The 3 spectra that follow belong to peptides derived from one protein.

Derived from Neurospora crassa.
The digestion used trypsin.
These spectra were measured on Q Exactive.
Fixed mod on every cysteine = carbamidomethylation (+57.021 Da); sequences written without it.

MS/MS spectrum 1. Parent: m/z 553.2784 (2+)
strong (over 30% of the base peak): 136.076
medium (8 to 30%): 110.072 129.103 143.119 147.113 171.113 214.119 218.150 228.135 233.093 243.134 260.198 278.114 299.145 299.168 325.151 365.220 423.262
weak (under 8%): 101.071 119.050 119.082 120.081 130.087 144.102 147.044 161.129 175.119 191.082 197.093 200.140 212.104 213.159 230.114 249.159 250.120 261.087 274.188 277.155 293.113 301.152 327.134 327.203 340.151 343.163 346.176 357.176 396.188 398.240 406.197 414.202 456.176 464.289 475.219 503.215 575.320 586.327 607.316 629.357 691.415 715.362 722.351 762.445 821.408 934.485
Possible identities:
#1 YNLEYYLK (0.90)
Fragment annotation: 147.113 = y1, 260.198 = y2, 423.262 = y3, 586.327 = y4, 715.362 = y5, 278.114 = b2, 129.103 = y1-18, 130.087 = y1-17, 261.087 = b2-17, 503.215 = b4-17, 250.120 = a2, 357.176 = int(NLE), 406.197 = int(LEY), 456.176 = int(EYY), 136.076 = imm(Y)

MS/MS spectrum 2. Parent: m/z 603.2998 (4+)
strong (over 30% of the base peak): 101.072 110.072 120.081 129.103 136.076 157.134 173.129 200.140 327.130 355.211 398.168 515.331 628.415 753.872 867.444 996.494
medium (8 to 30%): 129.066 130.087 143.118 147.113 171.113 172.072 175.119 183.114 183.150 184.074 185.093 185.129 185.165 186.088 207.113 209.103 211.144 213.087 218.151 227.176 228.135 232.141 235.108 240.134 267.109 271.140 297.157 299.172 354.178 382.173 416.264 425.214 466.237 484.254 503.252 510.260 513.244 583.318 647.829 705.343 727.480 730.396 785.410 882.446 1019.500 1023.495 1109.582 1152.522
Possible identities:
#1 GANGVAYASLPDNAIEHFVEHAK (0.99)
Fragment annotation: 147.113 = y1, 218.151 = y2, 355.211 = y3, 484.254 = y4, 583.318 = y5, 730.396 = y6, 867.444 = y7, 996.494 = y8, 1109.582 = y9, 647.829 = y11(2+), 705.343 = y12(2+), 753.872 = y13(2+), 129.066 = b2, 129.103 = y1-18, 130.087 = y1-17, 200.140 = y2-18, 466.237 = y4-18, 425.214 = y7-18(2+), 382.173 = b5-17, 1019.500 = b20-18(2+), 101.072 = a2, 143.118 = int(VA-28), 157.134 = int(AI-28), 171.113 = int(VA), 172.072 = int(NG), 183.150 = int(LP-28), 185.093 = int(PD-28), 185.129 = int(AI), 186.088 = int(AN), 207.113 = int(AY-28), 209.103 = int(HA), 211.144 = int(LP), 213.087 = int(PD), 228.135 = int(GVA), 235.108 = int(AY), 267.109 = int(EH), 271.140 = int(NGV), 299.172 = int(NAI), 327.130 = int(PDN), 398.168 = int(PDNA), 513.244 = int(EHFV), 110.072 = imm(H), 120.081 = imm(F), 136.076 = imm(Y)

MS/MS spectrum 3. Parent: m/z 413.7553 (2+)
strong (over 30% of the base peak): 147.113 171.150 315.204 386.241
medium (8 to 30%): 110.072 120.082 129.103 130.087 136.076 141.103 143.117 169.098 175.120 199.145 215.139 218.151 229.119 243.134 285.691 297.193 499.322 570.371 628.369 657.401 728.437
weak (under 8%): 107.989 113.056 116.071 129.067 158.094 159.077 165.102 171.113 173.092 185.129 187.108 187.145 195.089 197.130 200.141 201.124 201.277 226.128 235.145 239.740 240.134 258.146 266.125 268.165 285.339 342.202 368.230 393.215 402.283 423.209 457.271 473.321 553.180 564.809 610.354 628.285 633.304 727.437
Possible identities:
#1 VVEIAPAK (0.99)
Fragment annotation: 147.113 = y1, 218.151 = y2, 315.204 = y3, 386.241 = y4, 499.322 = y5, 628.369 = y6, 727.437 = y7, 199.145 = b2, 129.103 = y1-18, 130.087 = y1-17, 200.141 = y2-18, 201.124 = y2-17, 297.193 = y3-18, 368.230 = y4-18, 610.354 = y6-18, 171.150 = a2, 141.103 = int(AP-28), 169.098 = int(AP), 185.129 = int(IA), 215.139 = int(EI-28), 229.119 = int(VE), 240.134 = int(APA), 243.134 = int(EI), 342.202 = int(VEI)

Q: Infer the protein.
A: Pyruvate carboxylase (suc, Q7SHV6).

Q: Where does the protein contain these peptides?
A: VVEIAPAK (277-284), GANGVAYASLPDNAIEHFVEHAK (657-679), YNLEYYLK (729-736).

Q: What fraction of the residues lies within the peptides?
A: 3% coverage, from 39 of 1192 residues.